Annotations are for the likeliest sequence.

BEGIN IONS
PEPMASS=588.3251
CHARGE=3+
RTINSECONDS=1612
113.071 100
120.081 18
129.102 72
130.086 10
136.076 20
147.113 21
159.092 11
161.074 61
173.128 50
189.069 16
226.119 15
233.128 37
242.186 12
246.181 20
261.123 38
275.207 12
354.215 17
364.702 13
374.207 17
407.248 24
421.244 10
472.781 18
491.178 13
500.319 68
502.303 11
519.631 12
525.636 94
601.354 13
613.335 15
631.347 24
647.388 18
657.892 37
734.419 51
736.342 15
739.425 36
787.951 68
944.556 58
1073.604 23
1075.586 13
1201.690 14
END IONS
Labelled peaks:
| m/z | ion |
|---|---|
| 147.11 | y1+ +K |
| 275.21 | y2+ +K |
| 500.32 | y4+ +PQ |
| 647.39 | y5+ +F |
| 734.42 | y6+ +S |
| 944.56 | y8+ +PL |
| 472.78 | y8++ |
| 1073.60 | y9+ +E |
| 1201.69 | y10+ +K |
| 601.35 | y10++ |
| 657.89 | y11++ +L |
| 739.43 | y12++ +Y |
| 787.95 | y13++ +P |
| 525.64 | y13+++ |
| 189.07 | b2+ +GM |
| 129.10 | y1-H2O+ |
| 130.09 | y1-NH3+ |
| 161.07 | a2+ |
| 226.12 | int(PQ) |
| 233.13 | int(PY-CO) |
| 242.19 | int(LK) |
| 261.12 | int(PY) |
| 354.22 | int(PQK) |
| 374.21 | int(PYL) |
| 502.30 | int(PYLK) |
| 631.35 | int(PYLKE) |
| 120.08 | imm(F) |
| 136.08 | imm(Y) |
Peptide matches:
1. GMPYLKEPLSFPQKK [very strong]
Mods: none; Molecular formula: C83H131N19O21S; Share of listed intensity explained: 75%; Cleavages seen: 11 of 14; Taxon: Akkermansia muciniphila; Order not fixed by the main ion series: G1-M2, P8-L9, P12-Q13

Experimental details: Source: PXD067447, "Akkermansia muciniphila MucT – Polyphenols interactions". The sample was taken from Akkermansia muciniphila ATCC BAA-835. Sample details: strain: MucT (ATCC BAA-835); material: cells; medium: basal medium; treatment: vehicle control; time: 12 h. The peptides result from digestion with trypsin. Fragment spectra were generated by HCD and measured on Orbitrap Exploris 480.